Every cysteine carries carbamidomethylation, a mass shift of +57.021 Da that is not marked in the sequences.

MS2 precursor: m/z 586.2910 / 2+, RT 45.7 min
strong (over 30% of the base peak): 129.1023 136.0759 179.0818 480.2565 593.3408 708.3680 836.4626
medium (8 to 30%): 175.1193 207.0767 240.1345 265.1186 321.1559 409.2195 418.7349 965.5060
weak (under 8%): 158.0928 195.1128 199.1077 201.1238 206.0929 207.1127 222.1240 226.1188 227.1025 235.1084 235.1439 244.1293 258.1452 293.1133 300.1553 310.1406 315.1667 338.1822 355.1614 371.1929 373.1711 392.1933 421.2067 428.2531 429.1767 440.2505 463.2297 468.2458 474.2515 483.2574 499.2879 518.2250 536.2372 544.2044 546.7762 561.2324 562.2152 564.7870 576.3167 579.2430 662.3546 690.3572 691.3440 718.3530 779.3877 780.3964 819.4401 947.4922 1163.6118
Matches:
  [Carbamyl]-YEKDIAAYR - 99%
Chemical formula: C52H78N14O17
Calculated mass: 1170.5669 Da
Mass error: +0.4 ppm
Explained intensity: 78%
Order taken from the database: none
Explained peaks:
y6	708.3680
y5	593.3408
Imm-Y	136.0759
y7	836.4626
y4	480.2565
a1	179.0818
y8	965.5060
internal EK-H2O	240.1345
y7 2+	418.7349
y3	409.2195
y1	175.1193
b1	207.0767
y2-NH3	321.1559
y2	338.1822
b4-NH3	562.2152
internal EKD-H2O	355.1614
internal EKD	373.1711
y3-NH3	392.1933
y8-H2O	947.4922
internal DIA	300.1553
y8-H2O 2+	474.2515
internal KD	244.1293
b4	579.2430
y6-NH3	691.3440
y4-NH3	463.2297
y1-NH3	158.0928
internal DIAA	371.1929
internal EK	258.1452
y8 2+	483.2574
internal AY	235.1084
y7-NH3	819.4401
internal AY-CO	207.1127
y6-H2O	690.3572
internal KDIA	428.2531
y5-NH3	576.3167
b4-H2O	561.2324

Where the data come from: In terms of species, the sample is from Homo sapiens. Recorded for this sample: clinical group: histologically normal; time: fetal; material: ovary; extract: basic reversed-phase peptide fractionation; method: basic reversed-phase fractionation, LTQ Orbitrap Elite; fraction: 19. Proteolysis was carried out with trypsin. Fragmentation: HCD.